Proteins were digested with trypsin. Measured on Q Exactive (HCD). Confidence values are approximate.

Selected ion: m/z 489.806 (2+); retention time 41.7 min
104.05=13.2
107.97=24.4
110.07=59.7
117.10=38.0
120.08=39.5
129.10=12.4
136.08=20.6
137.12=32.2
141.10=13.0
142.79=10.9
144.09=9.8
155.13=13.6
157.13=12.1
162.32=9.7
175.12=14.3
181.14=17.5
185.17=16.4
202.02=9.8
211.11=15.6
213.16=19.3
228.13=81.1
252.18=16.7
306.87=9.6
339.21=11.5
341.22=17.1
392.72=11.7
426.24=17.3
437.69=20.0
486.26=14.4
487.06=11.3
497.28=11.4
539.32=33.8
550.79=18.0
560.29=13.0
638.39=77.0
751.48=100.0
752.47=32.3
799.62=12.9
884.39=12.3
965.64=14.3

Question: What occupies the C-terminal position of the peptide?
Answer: The residue is arginine (R).

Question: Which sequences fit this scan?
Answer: VQIVISSAR[Label:13C(6)] (confidence 0.99)

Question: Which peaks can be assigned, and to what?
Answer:
m/z 181.14: y1+
m/z 185.17: int(IV-CO)
m/z 211.11: b2-NH3+
m/z 213.16: int(IV)
m/z 228.13: b2+
m/z 252.18: y2+
m/z 339.21: y3+
m/z 341.22: b3+
m/z 426.24: y4+
m/z 539.32: y5+
m/z 638.39: y6+
m/z 751.48: y7+